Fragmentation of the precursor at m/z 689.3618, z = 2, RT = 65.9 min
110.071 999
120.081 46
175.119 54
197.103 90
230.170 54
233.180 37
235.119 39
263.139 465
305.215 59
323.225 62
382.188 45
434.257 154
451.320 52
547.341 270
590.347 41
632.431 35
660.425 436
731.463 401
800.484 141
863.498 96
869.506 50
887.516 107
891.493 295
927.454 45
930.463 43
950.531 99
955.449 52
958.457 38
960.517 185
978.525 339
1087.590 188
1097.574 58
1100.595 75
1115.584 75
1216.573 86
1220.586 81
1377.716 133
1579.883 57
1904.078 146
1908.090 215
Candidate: [+304.2071]-ELLAC[+57.0215]SHPF
ID confidence: secure, 99%
Mods: a TMTpro tag on the N-terminus and carbamidomethylation on C5
Molecular formula: C56[13C]7H97N13[15N]2O17S
Calculated mass: 1376.7083 Da
Mass error: +0.5 ppm
Backbone bonds with an ion: 7 of 8
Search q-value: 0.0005
Cleavage: one end was not made by the enzyme
Assigned peaks:
  263.139 y2
  434.257 b1
  547.341 b2
  660.425 b3
  731.463 b4
  891.493 b5
  978.525 b6
  1115.584 b7
  382.188 y3-H2O
  960.517 b6-H2O
  1097.574 b7-H2O
  632.431 a3
  863.498 a5
  950.531 a6
  1087.590 a7
  1377.716 parent
  235.119 internal HP
  110.071 immonium H
  120.081 immonium F
  305.215 intact tag

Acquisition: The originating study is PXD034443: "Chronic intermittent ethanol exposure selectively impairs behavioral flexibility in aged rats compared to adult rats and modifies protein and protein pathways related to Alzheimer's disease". The specimen is from Rattus norvegicus. Experimental condition: material: hippocampus; time: aged (70 weeks old at start); tmt mix: ethanol gavage and water gavage rats; fraction: 1. Proteolysis was carried out with trypsin. Which instrument? Q Exactive HF.